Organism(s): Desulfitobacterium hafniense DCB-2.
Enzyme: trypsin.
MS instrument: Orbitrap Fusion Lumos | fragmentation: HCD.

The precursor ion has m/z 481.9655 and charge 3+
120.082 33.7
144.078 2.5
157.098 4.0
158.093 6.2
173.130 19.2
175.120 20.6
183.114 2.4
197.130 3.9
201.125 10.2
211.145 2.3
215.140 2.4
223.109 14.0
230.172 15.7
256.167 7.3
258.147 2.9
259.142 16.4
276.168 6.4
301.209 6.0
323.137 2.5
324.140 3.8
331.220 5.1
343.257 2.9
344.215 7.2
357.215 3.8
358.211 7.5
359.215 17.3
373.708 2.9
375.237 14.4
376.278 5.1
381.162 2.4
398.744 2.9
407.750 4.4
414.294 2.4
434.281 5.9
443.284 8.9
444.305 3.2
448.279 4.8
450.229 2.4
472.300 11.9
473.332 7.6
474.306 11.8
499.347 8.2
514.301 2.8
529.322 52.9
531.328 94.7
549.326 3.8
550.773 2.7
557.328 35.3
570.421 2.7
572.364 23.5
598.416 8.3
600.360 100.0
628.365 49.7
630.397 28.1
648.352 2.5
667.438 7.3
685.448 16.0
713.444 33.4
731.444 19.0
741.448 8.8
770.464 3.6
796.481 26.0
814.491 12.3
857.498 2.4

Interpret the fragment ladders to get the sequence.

Precursor: m/z 481.9655; charge: 3+; neutral mass: 1442.875 Da.

y ladder, starting at 19.018 for water plus a proton, read from the C-terminus:
y1 175.120: +156.102 = R
y2 276.168: +101.048 = T
y3 375.237: +99.069 = V
y4 474.306: +99.069 = V
y5 531.328: +57.022 = G
y6 630.397: +99.069 = V
y7 731.444: +101.047 = T
End of the y ladder to MH+: 712.44 = an open gap

b fragments, read from the N-terminus, starting with one proton (1.007):
b1 359.215: +358.208 = E with the terminal +229.16
b2 472.300: +113.085 = L/I
b3 529.322: +57.022 = G
b4 600.360: +71.038 = A
b5 713.444: +113.084 = L/I
b6 814.491: +101.047 = T

Match = (tmt)-ELGALTVGVVTR, mass (calc.) = 1442.866 Da. The mass differences alone cannot distinguish L from I.

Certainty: near certain, 99%
Ion assignments: y1 175.120 | y2 276.168 | y3 375.237 | y4 474.306 | y5 531.328 | y6 630.397 | y7 731.444 | b1 359.215 | b2 472.300 | b3 529.322 | b4 600.360 | b5 713.444 | b6 814.491 | y1-NH3 158.093 | y2-NH3 259.142 | y3-NH3 358.211 | y5-NH3 514.301 | b6-H2O 796.481 | a1 331.220 | a2 444.305 | a4 572.364 | a5 685.448 | internal-VG 157.098 | internal-TV-CO 173.130 | internal-TV-H2O 183.114 | internal-LT-H2O 197.130 | internal-TV 201.125 | internal-LT 215.140 | internal-VGV 256.167 | internal-TVG 258.147 | internal-TVGV 357.215 | whole tag 230.172